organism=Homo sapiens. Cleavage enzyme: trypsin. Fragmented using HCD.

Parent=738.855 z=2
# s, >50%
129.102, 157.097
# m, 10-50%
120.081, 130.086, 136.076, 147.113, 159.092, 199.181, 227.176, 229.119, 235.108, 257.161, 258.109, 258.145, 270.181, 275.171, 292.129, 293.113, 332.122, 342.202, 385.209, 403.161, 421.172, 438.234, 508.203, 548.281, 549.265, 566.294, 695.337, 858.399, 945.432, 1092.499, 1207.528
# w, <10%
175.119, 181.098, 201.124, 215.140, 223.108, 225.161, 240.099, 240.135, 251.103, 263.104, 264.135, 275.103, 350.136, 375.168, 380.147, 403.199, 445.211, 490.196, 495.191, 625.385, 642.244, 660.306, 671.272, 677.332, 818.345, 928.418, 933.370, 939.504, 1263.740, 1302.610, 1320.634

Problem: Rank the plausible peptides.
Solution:
#1 (carb)-LLDFSYEQYQK, probability 0.99

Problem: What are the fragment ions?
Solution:
a1: 129.102
b1: 157.097
y3: 438.234
immonium Y: 136.076
y7: 945.432
b3: 385.209
int QY: 292.129
y6: 858.399
b2: 270.181
y1: 147.113
y2-NH3: 258.145
y9: 1207.528
immonium F: 120.081
y8: 1092.499
y5: 695.337
y4: 566.294
y4-NH3: 549.265
int LD: 229.119
int FS: 235.108
y2-H2O: 257.161
int YE: 293.113
y2: 275.171
int EQ: 258.109
int YEQ: 421.172
y1-NH3: 130.086
int YEQ-H2O: 403.161
int SYEQ: 508.203
int DFS-H2O: 332.122
y4-H2O: 548.281
int SY: 251.103
int SYE: 380.147
int SY-CO: 223.108
int LD-CO: 201.124
int QY-CO: 264.135
int EQ-H2O: 240.099
int DFS: 350.136
y5-H2O: 677.332
int YE-H2O: 275.103
y10-H2O: 1302.610
int DF: 263.104

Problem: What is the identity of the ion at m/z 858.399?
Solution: m/z 858.399 is labelled y6, which refers to the last 6 residues (YEQYQK), charge 1+.